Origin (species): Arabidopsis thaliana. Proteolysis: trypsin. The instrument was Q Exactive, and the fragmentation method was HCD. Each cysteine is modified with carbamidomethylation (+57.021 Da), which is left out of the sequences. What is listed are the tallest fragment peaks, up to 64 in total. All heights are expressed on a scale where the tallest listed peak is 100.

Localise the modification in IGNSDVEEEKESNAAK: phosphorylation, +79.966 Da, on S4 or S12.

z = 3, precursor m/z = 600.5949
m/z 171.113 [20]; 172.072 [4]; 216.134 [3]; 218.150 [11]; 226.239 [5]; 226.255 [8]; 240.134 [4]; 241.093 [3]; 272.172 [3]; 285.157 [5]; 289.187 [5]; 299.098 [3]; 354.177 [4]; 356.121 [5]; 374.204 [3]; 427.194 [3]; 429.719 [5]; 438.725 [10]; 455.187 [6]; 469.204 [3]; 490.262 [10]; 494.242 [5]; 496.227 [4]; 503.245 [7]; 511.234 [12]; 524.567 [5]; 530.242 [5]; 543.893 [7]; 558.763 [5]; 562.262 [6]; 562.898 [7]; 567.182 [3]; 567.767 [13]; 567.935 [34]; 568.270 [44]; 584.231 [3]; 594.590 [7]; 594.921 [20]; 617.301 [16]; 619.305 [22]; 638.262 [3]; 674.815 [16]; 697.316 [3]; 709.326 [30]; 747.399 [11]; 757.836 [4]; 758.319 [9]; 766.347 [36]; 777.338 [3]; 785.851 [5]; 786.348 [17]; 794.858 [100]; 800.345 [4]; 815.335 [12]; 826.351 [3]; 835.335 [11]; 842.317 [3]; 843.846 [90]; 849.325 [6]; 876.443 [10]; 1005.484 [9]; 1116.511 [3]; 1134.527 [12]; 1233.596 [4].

The modification is placed on S4, which gives IGNS(+79.97)DVEEEKESNAAK. Checked against y11++ at 617.301, y6 at 619.305 and y12++ at 674.815: S4 fits, no fit for S12.

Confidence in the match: 99%
Assignments:
218.150,y2
289.187,y3
490.262,y5
619.305,y6
747.399,y7
374.204,y7++
876.443,y8
438.725,y8++
1005.484,y9
503.245,y9++
1134.527,y10
567.767,y10++
1233.596,y11
617.301,y11++
674.815,y12++
758.319,y13++
815.335,y14++
543.893,y14+++
843.846,y15++
562.898,y15+++
171.113,b2
285.157,b3
567.182,b5
429.719,y8-H2O++
494.242,y9-H2O++
1116.511,y10-H2O
558.763,y10-H2O++
709.326,y13-H3PO4++
766.347,y14-H3PO4++
794.858,y15-H3PO4++
835.335,y15-NH3++
354.177,b4-H3PO4
469.204,b5-H3PO4
568.270,b6-H3PO4
697.316,b7-H3PO4
826.351,b8-H3PO4
567.935,precursor-H3PO4+++
594.590,precursor-H2O+++
594.921,precursor-NH3+++
172.072,internal-GN